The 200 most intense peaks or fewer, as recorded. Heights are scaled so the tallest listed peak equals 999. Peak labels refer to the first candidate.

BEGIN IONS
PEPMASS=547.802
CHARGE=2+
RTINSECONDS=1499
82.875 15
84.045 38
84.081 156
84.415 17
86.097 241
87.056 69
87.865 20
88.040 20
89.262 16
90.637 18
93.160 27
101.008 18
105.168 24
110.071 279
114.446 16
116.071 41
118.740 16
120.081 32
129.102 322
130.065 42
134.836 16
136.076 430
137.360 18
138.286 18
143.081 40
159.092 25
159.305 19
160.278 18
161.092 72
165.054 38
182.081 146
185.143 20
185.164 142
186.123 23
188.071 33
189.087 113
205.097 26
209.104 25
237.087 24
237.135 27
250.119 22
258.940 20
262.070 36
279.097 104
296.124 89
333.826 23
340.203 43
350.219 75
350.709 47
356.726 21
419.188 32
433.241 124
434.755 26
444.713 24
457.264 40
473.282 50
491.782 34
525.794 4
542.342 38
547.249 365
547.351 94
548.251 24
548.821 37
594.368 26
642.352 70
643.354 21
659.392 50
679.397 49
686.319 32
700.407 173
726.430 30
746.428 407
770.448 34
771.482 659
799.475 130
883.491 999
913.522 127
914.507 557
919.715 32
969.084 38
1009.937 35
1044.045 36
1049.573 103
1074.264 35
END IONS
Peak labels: y_1 +Y (182.081), y_2 +N (296.124), b_2 +ST (189.087), b_4 +KR (473.282), b_6 +LN (700.407), b_6(2+) (350.709), b_7 +V (799.475), b_8 +N (913.522), b_8(2+) (457.264), y_2-NH3 (279.097), a_2 (161.092), a_7 (771.482), imm. K-NH3 (84.081), imm. L/I (86.097), imm. N (87.056), imm. Y (136.076)
Assignment: STKRLNVNY
Posterior probability: 99%
Next best: -
Bond coverage: 5 of 8; From protein: Caskin-2 (CASKIN2, Q8WXE0); Location: 36-44; Observed mass: 1093.589 Da

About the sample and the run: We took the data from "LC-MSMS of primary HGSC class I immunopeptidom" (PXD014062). Taxonomy: Homo sapiens. Survey of the MHC class I immunopeptidome of primary high-grade serous ovarian cancer tumors to find tumor-specific antigens, including those from non-exonic and aberrantly expressed sequences. Each tumor was analysed separately, with some tumors injected twice; there are no treatment or control groups. Sample details: material: ovarian tumor tissue; clinical group: high-grade serous ovarian carcinoma; extract: MHC class I immunoprecipitated peptides (W6/32). The peptides under study were measured in the absence of a protease digestion step. MS/MS acquired on Q Exactive HF.